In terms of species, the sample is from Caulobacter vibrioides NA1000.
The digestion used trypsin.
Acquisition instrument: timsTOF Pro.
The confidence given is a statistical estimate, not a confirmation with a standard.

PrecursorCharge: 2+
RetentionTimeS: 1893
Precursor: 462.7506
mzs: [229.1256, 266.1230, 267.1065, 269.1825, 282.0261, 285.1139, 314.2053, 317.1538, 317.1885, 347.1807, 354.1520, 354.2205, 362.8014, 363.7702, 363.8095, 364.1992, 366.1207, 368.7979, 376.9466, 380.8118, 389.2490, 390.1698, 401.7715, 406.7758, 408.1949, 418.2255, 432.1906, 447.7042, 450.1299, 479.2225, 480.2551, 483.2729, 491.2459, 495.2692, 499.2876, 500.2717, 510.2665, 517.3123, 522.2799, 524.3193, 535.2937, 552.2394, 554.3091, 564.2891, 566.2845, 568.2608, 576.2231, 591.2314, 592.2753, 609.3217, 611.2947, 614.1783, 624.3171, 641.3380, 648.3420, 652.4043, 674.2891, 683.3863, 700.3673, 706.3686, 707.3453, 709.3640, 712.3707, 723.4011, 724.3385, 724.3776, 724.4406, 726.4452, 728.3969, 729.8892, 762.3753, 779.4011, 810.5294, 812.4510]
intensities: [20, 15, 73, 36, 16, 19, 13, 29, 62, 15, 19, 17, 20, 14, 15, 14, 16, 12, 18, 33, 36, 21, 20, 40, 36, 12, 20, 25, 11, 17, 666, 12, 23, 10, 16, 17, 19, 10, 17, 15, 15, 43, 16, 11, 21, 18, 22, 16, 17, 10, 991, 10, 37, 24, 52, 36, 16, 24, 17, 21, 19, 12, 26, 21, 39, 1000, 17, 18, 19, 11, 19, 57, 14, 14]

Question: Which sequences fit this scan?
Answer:
* SLLMYAAR, probability 95%

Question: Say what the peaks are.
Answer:
229.1256 y(2)-NH3
314.2053 b(3)
317.1885 y(3)
408.1949 int LMY
480.2551 y(4)
611.2947 y(5)
707.3453 y(6)-NH3
724.3776 y(6)

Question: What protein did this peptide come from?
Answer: Thymidylate kinase (tmk, Q9RQJ9), residues 68 to 75.